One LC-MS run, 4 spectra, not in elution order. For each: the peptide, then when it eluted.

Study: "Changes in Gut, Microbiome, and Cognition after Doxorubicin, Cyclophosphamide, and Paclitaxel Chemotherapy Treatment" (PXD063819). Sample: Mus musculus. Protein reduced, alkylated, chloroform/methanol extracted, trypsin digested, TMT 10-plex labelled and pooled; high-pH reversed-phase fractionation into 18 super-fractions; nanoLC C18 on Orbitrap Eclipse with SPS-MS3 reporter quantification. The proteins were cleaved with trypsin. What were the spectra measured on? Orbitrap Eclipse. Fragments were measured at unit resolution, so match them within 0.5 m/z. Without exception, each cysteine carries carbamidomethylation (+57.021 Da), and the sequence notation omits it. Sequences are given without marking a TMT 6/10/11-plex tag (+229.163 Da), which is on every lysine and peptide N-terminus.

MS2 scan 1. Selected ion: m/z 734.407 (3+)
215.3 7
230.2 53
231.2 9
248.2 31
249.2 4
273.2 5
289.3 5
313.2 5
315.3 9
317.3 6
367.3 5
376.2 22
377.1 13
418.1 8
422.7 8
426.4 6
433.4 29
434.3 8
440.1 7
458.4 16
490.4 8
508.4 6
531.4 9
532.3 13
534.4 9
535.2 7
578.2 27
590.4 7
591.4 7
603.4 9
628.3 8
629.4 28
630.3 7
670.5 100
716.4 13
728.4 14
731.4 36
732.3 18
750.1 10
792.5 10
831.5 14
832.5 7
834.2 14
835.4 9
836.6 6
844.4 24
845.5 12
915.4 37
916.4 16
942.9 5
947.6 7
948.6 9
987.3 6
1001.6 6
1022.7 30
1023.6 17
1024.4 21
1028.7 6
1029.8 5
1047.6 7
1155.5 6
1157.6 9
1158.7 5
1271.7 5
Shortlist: {"EGSLDLALEGGVDSPVGK": "99%"}
Peak assignments: y1 +K = 376.2 | y2 +G = 433.4 | y3 +V = 532.3 | y4 +P = 629.4 | y4 2+ = 315.3 | y5 +S = 716.4 | y6 +D = 831.5 | b5 = 731.4 | b6 +L = 844.4 | b7 +A = 915.4 | b7 2+ = 458.4 | b8 +L = 1028.7 | b9 +E = 1157.6 | b11 +GG = 1271.7 | y12-H2O 2+ = 670.5 | prec-H2O 3+ = 728.4 | y2 iso1 = 434.3 | y4 iso1 = 630.3 | b5 iso1 = 732.3 | y6 iso1 = 832.5 | b6 iso1 = 845.5 | b7 iso1 = 916.4 | b8 iso1 = 1029.8 | b9 iso1 = 1158.7
RT: 46.6 min

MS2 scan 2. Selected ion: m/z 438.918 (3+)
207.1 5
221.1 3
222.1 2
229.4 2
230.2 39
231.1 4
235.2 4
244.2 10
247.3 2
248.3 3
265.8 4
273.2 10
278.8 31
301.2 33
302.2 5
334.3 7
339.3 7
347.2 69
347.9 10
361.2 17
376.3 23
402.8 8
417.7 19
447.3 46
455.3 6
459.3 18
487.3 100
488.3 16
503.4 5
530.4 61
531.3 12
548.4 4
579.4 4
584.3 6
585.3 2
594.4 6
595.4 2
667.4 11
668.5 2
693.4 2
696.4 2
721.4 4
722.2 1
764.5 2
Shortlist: {"AWPHM[Oxidation]AK": "99%"}
Peak assignments: y1 +K = 376.3 | y2 +A = 447.3 | y3 +M[Oxidation] = 594.4 | b1 +A = 301.2 | b2 +W = 487.3 | b2 2+ = 244.2 | b3 +P = 584.3 | b4 +H = 721.4 | b4 2+ = 361.2 | a1 = 273.2 | a2 = 459.3 | b2 iso1 = 488.3 | b3 iso1 = 585.3 | y3 iso1 = 595.4 | b4 iso1 = 722.2
RT: 16.9 min

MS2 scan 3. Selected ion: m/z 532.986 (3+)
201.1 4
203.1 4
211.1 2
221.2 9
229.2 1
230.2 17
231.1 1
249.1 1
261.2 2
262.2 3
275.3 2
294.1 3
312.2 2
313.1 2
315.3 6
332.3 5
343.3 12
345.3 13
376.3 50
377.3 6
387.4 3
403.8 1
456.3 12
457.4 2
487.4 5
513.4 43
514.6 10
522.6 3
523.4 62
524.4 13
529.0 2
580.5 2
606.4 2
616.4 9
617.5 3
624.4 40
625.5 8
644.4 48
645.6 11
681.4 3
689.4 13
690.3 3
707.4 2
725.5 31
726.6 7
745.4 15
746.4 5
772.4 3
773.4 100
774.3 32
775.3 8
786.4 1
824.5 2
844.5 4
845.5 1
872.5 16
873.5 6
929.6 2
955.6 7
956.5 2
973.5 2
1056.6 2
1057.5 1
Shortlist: {"ILGMEVTTFK": "99%"}
Peak assignments: y1 +K = 376.3 | y2 +F = 523.4 | y2 2+ = 262.2 | y3 +T = 624.4 | y4 +T = 725.5 | y5 +V = 824.5 | b1 +I = 343.3 | b2 +L = 456.3 | b3 +G = 513.4 | b4 +M = 644.4 | b5 +E = 773.4 | b5 2+ = 387.4 | b6 +V = 872.5 | b7 +T = 973.5 | b7 2+ = 487.4 | y4-H2O = 707.4 | b7-H2O = 955.6 | b8-H2O = 1056.6 | a1 = 315.3 | a4 = 616.4 | a5 = 745.4 | y1 iso1 = 377.3 | b2 iso1 = 457.4 | y2 iso1 = 524.4 | y3 iso1 = 625.5 | y4 iso1 = 726.6 | b5 iso1 = 774.3 | b6 iso1 = 873.5 | b7-H2O iso1 = 956.5 | b8-H2O iso1 = 1057.5
RT: 51.8 min

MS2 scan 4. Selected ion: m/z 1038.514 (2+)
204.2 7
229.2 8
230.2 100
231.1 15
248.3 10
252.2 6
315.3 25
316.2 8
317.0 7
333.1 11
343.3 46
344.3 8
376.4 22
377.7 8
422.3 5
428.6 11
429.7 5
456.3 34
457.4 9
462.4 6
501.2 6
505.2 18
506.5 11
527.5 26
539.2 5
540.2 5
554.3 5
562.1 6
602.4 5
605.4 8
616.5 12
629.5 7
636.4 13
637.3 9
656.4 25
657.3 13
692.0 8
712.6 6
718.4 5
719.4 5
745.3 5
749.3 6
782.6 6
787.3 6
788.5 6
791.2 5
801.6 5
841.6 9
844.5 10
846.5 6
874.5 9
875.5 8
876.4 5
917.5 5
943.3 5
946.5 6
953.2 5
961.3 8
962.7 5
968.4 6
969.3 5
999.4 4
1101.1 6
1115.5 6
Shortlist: {"LLAEMSSFCGDMEK": "99%"}
Peak assignments: y1 +K = 376.4 | y2 +E = 505.2 | y3 +M = 636.4 | y6 +CGD = 968.4 | y7 +F = 1115.5 | b1 +L = 343.3 | b2 +L = 456.3 | b3 +A = 527.5 | b4 +E = 656.4 | b6 +MS = 874.5 | a1 = 315.3 | a6 = 846.5 | b2 iso1 = 457.4 | b4 iso1 = 657.3 | y6 iso1 = 969.3
RT: 56.5 min